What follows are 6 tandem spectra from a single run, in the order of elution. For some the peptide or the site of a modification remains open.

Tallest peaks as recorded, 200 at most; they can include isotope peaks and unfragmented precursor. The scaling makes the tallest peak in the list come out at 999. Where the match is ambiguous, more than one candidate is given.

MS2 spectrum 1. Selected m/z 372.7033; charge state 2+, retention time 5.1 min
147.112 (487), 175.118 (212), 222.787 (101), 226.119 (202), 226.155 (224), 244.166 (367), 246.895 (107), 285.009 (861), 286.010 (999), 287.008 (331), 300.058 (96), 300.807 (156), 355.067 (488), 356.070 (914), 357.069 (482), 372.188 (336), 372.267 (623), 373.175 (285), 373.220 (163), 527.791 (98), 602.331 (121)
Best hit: unassigned

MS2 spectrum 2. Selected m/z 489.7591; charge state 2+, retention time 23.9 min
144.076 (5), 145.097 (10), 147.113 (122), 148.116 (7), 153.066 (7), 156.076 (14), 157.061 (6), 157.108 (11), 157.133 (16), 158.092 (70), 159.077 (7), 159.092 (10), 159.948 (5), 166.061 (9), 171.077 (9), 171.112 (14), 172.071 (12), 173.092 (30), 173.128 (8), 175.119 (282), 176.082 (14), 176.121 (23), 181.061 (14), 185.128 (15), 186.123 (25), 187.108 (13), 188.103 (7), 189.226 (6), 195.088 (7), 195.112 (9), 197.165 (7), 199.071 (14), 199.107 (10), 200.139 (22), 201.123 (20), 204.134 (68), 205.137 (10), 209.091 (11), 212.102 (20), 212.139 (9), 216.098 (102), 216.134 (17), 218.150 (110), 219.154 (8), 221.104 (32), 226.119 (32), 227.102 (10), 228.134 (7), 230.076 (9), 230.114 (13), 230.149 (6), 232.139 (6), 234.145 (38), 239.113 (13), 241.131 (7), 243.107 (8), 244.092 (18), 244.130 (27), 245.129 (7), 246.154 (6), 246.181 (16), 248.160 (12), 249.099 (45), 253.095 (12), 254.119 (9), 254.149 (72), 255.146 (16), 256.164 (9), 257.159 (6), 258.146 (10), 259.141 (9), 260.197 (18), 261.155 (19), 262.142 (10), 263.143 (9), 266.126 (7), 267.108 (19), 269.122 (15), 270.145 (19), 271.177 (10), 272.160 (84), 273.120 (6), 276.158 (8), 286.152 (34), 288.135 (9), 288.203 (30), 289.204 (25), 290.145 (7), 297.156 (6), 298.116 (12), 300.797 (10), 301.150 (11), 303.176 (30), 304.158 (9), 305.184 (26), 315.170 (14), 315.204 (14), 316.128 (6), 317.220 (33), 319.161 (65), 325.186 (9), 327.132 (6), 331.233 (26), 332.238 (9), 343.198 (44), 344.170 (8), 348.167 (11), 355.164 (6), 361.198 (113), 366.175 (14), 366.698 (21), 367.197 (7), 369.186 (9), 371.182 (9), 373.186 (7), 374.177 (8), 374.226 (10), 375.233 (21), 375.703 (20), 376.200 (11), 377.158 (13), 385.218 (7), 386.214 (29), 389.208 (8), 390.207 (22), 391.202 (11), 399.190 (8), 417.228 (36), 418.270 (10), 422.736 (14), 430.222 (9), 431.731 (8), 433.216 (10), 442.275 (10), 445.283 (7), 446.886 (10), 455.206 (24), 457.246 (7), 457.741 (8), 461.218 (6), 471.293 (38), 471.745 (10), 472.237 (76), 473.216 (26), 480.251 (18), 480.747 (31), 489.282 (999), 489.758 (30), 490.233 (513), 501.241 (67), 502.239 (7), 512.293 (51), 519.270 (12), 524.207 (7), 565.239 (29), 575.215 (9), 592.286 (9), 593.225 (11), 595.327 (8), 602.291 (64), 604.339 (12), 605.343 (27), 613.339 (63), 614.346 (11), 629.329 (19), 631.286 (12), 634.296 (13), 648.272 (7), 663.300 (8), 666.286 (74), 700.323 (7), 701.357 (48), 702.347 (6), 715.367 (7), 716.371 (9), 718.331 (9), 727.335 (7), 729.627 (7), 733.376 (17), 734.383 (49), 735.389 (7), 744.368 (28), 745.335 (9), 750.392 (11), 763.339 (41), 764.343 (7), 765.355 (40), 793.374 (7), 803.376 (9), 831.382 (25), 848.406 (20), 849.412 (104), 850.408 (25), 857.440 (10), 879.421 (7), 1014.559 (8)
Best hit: LDHTHSLR, highly likely
Theoretical neutral mass: 977.5043 Da; Bond coverage: 7 of 7; Protein's organism: Rattus norvegicus
Peak assignments: 175.119 [y1], 288.203 [y2], 375.233 [y3], 512.293 [y4], 613.339 [y5], 750.392 [y6], 375.703 [y6²⁺], 433.216 [y7²⁺], 366.175 [b3], 157.108 [y1-H2O], 158.092 [y1-NH3], 271.177 [y2-NH3], 595.327 [y5-H2O], 733.376 [y6-NH3], 366.698 [y6-H2O²⁺], 848.406 [y7-NH3], 348.167 [b3-H2O], 201.123 [a2], 480.747 [p-H2O²⁺], 489.758 [p²⁺], 176.121 [y1 isotope], 367.197 [y6-H2O²⁺ isotope], 614.346 [y5 isotope]

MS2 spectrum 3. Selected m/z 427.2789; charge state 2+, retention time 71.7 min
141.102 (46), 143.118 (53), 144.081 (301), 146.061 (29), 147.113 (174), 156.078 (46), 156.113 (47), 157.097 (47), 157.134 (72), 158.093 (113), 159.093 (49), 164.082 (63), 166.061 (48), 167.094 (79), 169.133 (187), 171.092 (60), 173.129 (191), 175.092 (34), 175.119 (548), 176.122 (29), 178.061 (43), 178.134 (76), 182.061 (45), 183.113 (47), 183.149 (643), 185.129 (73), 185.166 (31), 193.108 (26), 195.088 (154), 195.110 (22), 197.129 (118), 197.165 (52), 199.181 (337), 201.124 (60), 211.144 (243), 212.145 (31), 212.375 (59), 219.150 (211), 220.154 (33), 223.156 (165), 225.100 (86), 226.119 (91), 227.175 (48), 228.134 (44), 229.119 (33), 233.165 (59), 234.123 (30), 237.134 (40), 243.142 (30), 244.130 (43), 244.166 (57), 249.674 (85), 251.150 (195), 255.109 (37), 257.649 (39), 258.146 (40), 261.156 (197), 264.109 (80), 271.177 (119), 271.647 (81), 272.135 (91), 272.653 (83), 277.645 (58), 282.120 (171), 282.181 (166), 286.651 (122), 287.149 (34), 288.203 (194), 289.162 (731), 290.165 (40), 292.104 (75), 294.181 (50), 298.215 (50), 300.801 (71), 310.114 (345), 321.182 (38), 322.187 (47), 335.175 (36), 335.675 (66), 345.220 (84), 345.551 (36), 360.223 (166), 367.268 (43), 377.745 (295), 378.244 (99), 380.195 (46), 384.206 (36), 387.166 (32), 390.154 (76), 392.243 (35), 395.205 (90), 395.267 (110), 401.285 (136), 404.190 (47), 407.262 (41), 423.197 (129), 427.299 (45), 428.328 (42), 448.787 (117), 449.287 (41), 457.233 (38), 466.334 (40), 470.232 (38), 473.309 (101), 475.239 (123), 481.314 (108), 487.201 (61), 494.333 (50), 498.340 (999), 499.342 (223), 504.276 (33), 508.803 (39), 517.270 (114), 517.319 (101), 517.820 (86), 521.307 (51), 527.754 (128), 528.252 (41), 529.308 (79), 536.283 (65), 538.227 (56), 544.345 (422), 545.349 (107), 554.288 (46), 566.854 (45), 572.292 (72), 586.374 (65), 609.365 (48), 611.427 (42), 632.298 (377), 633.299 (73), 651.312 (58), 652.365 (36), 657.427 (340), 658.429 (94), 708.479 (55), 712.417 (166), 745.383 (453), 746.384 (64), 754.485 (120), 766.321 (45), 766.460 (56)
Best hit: VPLAIVNK, highly likely
Theoretical neutral mass: 852.5433 Da; Bond coverage: 7 of 7
Peak assignments: 147.113 [y1], 261.156 [y2], 360.223 [y3], 473.309 [y4], 544.345 [y5], 657.427 [y6], 754.485 [y7], 377.745 [y7²⁺], 197.129 [b2], 494.333 [b5], 244.130 [y2-NH3], 169.133 [a2], 378.244 [y7²⁺ isotope], 545.349 [y5 isotope], 658.429 [y6 isotope]
Probably mixed in: IHHSPPLPILR [z=3] - 175.119 [y1], 251.150 [b2], 288.203 [y2], 401.285 [y3], 475.239 [b4], 498.340 [y4], 572.292 [b5], 611.427 [y5], 708.479 [y6]

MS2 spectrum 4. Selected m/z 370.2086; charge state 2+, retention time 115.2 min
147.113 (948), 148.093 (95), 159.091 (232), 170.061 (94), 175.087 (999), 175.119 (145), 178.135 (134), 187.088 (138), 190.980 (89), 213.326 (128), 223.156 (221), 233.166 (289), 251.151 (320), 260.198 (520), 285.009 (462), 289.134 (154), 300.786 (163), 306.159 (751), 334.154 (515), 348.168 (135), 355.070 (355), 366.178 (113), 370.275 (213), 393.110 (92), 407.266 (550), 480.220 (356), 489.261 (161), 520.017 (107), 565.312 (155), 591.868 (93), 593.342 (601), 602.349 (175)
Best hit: no peptide assigned

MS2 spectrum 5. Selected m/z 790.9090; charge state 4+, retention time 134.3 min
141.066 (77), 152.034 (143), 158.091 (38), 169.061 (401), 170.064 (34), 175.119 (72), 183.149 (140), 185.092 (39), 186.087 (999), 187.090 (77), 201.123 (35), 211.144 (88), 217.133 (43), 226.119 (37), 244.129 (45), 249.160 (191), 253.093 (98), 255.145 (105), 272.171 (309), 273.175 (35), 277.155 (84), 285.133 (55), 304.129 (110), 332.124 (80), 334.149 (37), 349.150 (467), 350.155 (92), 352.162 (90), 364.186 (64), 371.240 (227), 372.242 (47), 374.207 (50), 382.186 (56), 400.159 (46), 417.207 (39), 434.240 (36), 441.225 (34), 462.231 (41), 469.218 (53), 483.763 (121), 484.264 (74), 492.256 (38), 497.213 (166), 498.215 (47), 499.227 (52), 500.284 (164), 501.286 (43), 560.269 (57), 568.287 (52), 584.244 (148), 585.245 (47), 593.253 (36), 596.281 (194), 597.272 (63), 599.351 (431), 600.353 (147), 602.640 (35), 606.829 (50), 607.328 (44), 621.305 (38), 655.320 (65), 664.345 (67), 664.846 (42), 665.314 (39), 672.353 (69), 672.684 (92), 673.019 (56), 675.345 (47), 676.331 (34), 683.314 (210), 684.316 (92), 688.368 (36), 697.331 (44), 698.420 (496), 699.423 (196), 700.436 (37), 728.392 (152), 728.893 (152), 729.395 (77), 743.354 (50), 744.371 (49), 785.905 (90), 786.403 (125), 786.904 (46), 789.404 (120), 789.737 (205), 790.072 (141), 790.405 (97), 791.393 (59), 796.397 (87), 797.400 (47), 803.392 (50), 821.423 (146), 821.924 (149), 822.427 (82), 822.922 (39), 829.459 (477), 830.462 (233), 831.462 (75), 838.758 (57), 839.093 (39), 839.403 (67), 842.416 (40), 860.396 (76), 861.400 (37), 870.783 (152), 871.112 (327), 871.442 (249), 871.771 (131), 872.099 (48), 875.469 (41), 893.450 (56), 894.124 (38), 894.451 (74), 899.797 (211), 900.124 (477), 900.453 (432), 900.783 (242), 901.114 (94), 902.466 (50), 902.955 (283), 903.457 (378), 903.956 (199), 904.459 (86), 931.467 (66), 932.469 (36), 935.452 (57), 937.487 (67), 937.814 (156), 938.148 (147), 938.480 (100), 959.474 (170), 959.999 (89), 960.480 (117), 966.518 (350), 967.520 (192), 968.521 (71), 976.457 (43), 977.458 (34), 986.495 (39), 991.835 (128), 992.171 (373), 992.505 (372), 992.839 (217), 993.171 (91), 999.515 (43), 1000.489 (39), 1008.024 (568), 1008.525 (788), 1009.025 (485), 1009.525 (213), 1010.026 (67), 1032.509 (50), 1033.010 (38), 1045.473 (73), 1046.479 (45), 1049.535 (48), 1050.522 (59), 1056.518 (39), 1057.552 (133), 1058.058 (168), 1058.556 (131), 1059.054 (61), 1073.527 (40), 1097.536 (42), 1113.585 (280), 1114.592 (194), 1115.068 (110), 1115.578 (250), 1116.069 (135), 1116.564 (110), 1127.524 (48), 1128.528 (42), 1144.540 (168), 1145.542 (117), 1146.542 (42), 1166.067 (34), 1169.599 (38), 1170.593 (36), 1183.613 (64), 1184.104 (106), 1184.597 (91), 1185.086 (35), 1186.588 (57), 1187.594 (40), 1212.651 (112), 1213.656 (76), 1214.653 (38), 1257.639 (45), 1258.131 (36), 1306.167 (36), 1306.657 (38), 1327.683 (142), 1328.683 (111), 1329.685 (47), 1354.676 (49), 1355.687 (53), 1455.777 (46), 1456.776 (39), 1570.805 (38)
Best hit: unidentified

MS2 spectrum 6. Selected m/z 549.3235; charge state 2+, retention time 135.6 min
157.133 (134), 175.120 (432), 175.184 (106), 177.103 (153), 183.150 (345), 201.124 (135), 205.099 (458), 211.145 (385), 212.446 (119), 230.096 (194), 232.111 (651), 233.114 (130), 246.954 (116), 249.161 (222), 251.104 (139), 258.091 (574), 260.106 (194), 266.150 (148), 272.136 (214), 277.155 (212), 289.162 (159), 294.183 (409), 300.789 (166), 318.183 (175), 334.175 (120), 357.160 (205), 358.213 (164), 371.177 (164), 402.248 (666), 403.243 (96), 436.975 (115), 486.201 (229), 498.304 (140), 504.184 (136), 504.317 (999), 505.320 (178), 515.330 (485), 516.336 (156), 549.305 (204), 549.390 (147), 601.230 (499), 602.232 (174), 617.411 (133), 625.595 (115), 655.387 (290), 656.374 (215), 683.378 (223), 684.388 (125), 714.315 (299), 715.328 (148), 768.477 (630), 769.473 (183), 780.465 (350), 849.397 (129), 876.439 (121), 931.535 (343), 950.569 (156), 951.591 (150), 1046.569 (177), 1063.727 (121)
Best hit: not identified

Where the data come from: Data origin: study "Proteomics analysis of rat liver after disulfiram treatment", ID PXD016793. Taxonomy: Rattus norvegicus. The sample: strain: Sprague-Dawley; material: liver; treatment: disulfiram; dose: 100 mg/kg body weight; medium: standard diet; time: 12 weeks. The protease here was trypsin. Acquisition details: instrument Q Exactive, fragmentation HCD.